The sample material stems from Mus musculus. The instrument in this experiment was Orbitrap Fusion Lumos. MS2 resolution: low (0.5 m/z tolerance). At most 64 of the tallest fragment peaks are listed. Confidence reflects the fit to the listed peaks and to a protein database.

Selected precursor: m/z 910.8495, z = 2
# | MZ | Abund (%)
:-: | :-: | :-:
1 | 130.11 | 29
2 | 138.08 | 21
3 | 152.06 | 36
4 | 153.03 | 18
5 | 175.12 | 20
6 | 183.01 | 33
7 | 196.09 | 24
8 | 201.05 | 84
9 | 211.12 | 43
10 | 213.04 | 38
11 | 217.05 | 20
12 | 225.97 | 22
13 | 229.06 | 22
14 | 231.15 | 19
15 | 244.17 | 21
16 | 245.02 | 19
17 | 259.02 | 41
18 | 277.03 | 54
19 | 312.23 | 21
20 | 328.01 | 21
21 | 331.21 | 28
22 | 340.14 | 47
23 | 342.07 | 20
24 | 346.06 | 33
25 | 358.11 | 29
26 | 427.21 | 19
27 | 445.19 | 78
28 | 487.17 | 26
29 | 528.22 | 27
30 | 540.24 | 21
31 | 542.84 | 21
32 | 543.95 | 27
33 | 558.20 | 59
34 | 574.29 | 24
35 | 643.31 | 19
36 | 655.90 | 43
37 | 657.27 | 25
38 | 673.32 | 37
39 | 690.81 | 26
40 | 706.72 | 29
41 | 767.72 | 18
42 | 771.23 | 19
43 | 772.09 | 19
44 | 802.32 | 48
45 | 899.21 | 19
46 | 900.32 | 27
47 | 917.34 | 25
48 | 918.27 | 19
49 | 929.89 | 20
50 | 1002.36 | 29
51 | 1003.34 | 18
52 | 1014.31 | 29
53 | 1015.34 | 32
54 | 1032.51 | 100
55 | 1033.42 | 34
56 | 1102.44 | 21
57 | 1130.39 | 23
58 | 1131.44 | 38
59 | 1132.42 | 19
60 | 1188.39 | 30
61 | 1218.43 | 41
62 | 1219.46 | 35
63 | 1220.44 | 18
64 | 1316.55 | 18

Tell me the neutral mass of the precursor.
1819.684 Da, obtained as 2 × (m/z − 1.00728).

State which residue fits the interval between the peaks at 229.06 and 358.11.
It works out to 129.05, which fits glutamate (E) (residue mass 129.04).

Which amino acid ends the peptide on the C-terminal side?
Arginine, R.

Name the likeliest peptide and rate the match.
EVEM[+15.9949]SVDDEDINSS[+79.9663]R (0.85); EVEM[+15.9949]SVDDEDINS[+79.9663]SR (0.15)

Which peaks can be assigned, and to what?
y1: 175.12
a2: 201.05
b2-H2O: 211.12
b2: 229.06
y2-H3PO4: 244.17
y3-H3PO4: 331.21
b3-H2O: 340.14
y2: 342.07
b3: 358.11
y4-H3PO4: 445.19
b4-H2O: 487.17
y5-H3PO4: 558.20
b5-H2O: 574.29
y6-H3PO4 or b6-H2O: 673.32
y6: 771.23
y7-H3PO4: 802.32
y7: 900.32
y8-H3PO4: 917.34
y8-H3PO4 13C: 918.27
y8: 1015.34
y9-H3PO4: 1032.51
y9-H3PO4 13C: 1033.42
y9: 1130.39
y10-H3PO4: 1131.44
y10-H3PO4 13C: 1132.42
y11-H3PO4: 1218.43
y11-H3PO4 13C: 1219.46
y11: 1316.55

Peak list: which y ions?
y1, y2, y6, y7, y8, y9 and y11.